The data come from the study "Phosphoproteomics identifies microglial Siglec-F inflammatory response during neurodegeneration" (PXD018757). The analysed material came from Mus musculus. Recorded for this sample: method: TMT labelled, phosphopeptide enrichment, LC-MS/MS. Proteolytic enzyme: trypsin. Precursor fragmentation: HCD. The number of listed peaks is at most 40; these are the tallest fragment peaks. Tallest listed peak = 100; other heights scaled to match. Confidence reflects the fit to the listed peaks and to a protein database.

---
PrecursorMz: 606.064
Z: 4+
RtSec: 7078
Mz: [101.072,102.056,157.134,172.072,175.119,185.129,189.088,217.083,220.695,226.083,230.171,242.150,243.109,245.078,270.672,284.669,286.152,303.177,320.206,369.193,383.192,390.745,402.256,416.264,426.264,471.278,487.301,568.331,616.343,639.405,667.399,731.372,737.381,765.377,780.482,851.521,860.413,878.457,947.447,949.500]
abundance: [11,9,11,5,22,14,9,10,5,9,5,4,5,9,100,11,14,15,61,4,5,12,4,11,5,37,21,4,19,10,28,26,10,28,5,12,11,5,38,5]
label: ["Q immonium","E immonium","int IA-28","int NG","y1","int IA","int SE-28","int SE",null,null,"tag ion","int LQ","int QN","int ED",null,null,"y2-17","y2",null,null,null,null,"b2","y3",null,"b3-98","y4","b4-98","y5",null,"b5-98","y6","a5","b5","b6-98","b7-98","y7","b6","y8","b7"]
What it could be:
#1 [TMT6plex]-TAS[Phospho]PVIALQNGLSEDEALQR, high
Molecular formula: C97[13C]4H171N27[15N]O38P | Calculated monoisotopic mass: 2420.2151 Da | Share of listed intensity explained: 65% | Bond coverage: 12 of 19 | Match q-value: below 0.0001 | Taxon: Mus musculus | Neutral mass: 2420.227 Da | Order taken from the database: T1-A2, S3-V5, L8-L12